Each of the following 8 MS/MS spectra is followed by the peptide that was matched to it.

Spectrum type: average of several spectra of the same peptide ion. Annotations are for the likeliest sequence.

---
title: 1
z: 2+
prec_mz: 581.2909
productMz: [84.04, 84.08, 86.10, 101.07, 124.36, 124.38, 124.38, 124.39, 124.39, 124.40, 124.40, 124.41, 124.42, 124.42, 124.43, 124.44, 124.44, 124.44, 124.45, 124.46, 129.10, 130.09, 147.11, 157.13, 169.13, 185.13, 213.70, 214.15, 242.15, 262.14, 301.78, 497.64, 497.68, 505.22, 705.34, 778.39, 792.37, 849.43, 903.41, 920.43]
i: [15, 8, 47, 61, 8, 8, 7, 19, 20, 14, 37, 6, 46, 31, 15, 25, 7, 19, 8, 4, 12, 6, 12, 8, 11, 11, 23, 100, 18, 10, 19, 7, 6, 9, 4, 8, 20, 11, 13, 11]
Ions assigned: 147.11 is y1 +K, 262.14 is y2 +D, 505.22 is y4 +NE, 705.34 is y6 +SI, 792.37 is y7 +S, 920.43 is y8 +Q, 242.15 is b2 +(+57.02)-AL, 129.10 is y1-H2O, 130.09 is y1-NH3, 903.41 is y8-NH3, 101.07 is a1, 214.15 is a2, 84.04 is imm E-H2O, 84.08 is imm K-NH3, 86.10 is imm L/I
Best hit: (+57.02)-ALQSSINEDK
Chance of being right: 0.99
Matched intensity: 48%

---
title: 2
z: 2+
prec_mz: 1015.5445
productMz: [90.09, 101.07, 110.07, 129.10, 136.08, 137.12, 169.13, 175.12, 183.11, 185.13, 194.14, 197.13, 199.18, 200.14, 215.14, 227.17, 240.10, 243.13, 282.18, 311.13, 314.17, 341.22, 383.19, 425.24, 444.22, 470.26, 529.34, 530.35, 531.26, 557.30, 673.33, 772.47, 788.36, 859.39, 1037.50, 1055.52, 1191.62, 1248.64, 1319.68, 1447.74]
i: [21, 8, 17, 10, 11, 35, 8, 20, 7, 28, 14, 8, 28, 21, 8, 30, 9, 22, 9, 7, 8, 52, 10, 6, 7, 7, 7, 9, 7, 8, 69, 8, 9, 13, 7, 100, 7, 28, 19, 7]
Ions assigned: 185.13 is y1 +R(+10.01), 531.26 is y4 +SMQ, 673.33 is y6 +AA, 788.36 is y7 +D, 859.39 is y8 +A, 1055.52 is y10 +PV, 1191.62 is y11 +K(+8.01), 1248.64 is y12 +G, 1319.68 is y13 +A, 1447.74 is y14 +Q, 227.17 is b2 +LL, 341.22 is b3 +N, 1037.50 is y10-H2O, 199.18 is a2, 169.13 is internal PV-CO, 194.14 is internal GK(+8.01), 197.13 is internal PV, 215.14 is internal LE-CO, 243.13 is internal LE, 383.19 is internal PVAD, 470.26 is internal LNLE, 101.07 is imm Q
Best hit: LLNLEQAGK(+8.01)PVADAASMQR(+10.01)
Chance of being right: 0.99
Matched intensity: 69%

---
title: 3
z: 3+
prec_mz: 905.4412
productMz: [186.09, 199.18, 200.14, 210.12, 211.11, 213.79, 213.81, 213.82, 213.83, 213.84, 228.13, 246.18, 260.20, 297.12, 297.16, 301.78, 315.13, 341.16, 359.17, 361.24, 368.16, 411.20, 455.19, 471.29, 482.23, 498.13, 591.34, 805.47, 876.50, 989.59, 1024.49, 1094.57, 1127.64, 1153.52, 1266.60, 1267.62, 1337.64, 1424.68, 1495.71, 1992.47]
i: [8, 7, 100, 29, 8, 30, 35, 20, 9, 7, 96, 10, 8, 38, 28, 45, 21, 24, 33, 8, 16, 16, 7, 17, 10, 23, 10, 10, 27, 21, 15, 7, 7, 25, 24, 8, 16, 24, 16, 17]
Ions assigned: 260.20 is y2 +IK, 361.24 is y3 +T, 591.34 is y5 +TE, 805.47 is y7 +TL, 876.50 is y8 +A, 989.59 is y9 +L, 228.13 is b2 +QV, 359.17 is b3 +M, 210.12 is b2-H2O, 211.11 is b2-NH3, 341.16 is b3-H2O, 200.14 is a2, 186.09 is internal NA, 297.16 is internal PAQ, 411.20 is internal PAQN, 482.23 is internal PAQNA
Best hit: QVMPAQNAQQDDFDHLATLTETIK
Chance of being right: 0.90
Matched intensity: 50%

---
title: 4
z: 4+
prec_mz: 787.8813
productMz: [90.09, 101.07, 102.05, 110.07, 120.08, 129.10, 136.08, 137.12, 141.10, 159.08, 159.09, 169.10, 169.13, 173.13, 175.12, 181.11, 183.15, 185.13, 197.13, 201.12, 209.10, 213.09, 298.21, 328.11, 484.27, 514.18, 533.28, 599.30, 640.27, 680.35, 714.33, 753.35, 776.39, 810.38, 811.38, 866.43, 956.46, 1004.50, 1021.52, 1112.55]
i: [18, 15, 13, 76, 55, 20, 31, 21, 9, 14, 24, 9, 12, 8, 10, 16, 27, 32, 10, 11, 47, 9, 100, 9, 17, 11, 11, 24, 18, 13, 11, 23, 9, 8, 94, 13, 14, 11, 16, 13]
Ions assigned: 185.13 is y1 +R(+10.01), 298.21 is y2 +L, 484.27 is y4 +AD, 599.30 is y5 +D, 714.33 is y6 +D, 811.38 is y7 +P, 1021.52 is y9 +PL, 209.10 is b2 +HA, 640.27 is b6, 753.35 is b7 +L, 866.43 is b8 +L, 181.11 is a2, 159.08 is internal TG, 213.09 is internal PD, 328.11 is internal PDD, 514.18 is internal PDDAD, 101.07 is imm Q, 102.05 is imm E, 110.07 is imm H, 120.08 is imm F
Best hit: HATNSELLC(+57.02)EAFLHAFTGQPLPDDADLR(+10.01)
Chance of being right: 0.90
Matched intensity: 68%

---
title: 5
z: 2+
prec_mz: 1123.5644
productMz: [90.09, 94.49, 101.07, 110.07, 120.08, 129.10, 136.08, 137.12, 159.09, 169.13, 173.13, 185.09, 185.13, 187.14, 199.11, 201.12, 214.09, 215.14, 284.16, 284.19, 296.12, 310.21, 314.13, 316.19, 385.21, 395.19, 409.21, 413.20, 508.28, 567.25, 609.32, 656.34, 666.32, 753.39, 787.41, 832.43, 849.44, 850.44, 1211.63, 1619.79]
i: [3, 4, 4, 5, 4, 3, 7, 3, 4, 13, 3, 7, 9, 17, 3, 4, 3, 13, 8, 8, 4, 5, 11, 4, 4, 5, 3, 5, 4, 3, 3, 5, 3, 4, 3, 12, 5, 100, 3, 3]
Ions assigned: 185.13 is y1 +R(+10.01), 284.19 is y2 +V, 656.34 is y5 +GWE, 753.39 is y6 +P, 850.44 is y7 +P, 1619.79 is y14, 215.14 is b2 +TL, 316.19 is b3 +T, 832.43 is y7-H2O, 609.32 is b6-H2O, 187.14 is a2, 173.13 is internal LS-CO, 199.11 is internal TP, 201.12 is internal LS, 296.12 is internal TPD-H2O, 310.21 is internal PVL, 314.13 is internal TPD, 409.21 is internal PDVP, 413.20 is internal TPDV, 508.28 is internal PDVPV, 567.25 is internal PPGWE, 666.32 is internal PPGWEV, 159.09 is imm W
Best hit: TLTPDVPVLSEEDPPGWEVR(+10.01)
Chance of being right: 0.90
Matched intensity: 73%

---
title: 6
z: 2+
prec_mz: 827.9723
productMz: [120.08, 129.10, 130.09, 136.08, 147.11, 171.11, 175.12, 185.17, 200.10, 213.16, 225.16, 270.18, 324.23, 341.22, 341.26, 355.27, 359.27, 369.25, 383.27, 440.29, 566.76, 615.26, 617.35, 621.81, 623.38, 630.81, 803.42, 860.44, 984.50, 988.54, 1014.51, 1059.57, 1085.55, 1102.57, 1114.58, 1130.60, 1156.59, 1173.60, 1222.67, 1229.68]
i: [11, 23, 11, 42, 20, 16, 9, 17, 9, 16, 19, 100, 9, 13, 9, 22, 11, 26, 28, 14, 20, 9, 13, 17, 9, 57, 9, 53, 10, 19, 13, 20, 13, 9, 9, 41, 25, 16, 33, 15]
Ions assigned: 147.11 is y1 +K, 359.27 is y3 +LV, 617.35 is y5 +EE, 803.42 is y7 +AD, 860.44 is y8 +G, 1102.57 is y10 +AK(+43.01), 1173.60 is y11 +A, 171.11 is b2 +IG, 270.18 is b3 +V, 383.27 is b4 +L, 129.10 is y1-H2O, 130.09 is y1-NH3, 341.26 is y3-H2O, 1014.51 is y9-NH3, 1085.55 is y10-NH3, 1156.59 is y11-NH3, 355.27 is a4, 185.17 is internal VL-CO, 213.16 is internal VL, 369.25 is internal GVLV
Best hit: IGVLVAAK(+43.01)GADEELVK
Chance of being right: 0.99
Matched intensity: 54%

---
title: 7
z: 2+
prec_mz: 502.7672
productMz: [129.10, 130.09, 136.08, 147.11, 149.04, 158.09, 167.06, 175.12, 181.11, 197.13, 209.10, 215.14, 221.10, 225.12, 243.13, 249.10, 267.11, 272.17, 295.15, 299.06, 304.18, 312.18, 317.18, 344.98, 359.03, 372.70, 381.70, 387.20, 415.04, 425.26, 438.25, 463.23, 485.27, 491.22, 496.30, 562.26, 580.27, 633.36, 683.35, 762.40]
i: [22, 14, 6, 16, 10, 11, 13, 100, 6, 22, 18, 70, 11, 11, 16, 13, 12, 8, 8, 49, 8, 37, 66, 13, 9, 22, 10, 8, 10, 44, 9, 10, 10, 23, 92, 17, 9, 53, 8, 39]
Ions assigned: 175.12 is y1 +R, 312.18 is y2 +H, 425.26 is y3 +I, 496.30 is y4 +A, 633.36 is y5 +H, 317.18 is y5(2+), 762.40 is y6 +E, 381.70 is y6(2+), 438.25 is y7(2+) +L, 243.13 is b2 +EL, 580.27 is b5 +EHA, 158.09 is y1-NH3, 295.15 is y2-NH3, 372.70 is y6-H2O(2+), 225.12 is b2-H2O, 491.22 is b4-H2O, 562.26 is b5-H2O, 215.14 is a2, 181.11 is internal HA-CO, 209.10 is internal HA, 249.10 is internal EH-H2O, 267.11 is internal EH
Best hit: ELEHAIHR
Chance of being right: 0.99
Matched intensity: 73%

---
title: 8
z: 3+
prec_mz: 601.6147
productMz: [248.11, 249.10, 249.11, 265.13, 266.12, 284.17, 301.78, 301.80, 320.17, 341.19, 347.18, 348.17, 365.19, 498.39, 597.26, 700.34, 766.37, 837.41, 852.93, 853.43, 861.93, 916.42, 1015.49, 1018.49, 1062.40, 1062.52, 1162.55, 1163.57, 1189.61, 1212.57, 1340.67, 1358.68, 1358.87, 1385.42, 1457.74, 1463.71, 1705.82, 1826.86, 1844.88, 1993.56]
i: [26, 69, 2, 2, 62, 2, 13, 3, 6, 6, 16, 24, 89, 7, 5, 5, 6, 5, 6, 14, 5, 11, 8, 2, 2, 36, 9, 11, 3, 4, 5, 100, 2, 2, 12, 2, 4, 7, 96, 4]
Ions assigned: 284.17 is y2 +HK, 341.19 is y3 +G, 700.34 is y6 +EMV, 266.12 is b2 +QH, 365.19 is b3 +V, 1340.67 is y12-H3PO4, 248.11 is b2-H2O, 249.10 is b2-NH3, 347.18 is b3-H2O, 348.17 is b3-NH3, 249.11 is b2-H2O 13C
Best hit: QHVPVFVT(+79.97)DEMVGHK
Chance of being right: 0.90
Matched intensity: 44%

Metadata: Sampled organism(s): Escherichia coli. For these spectra the fragmentation method was HCD.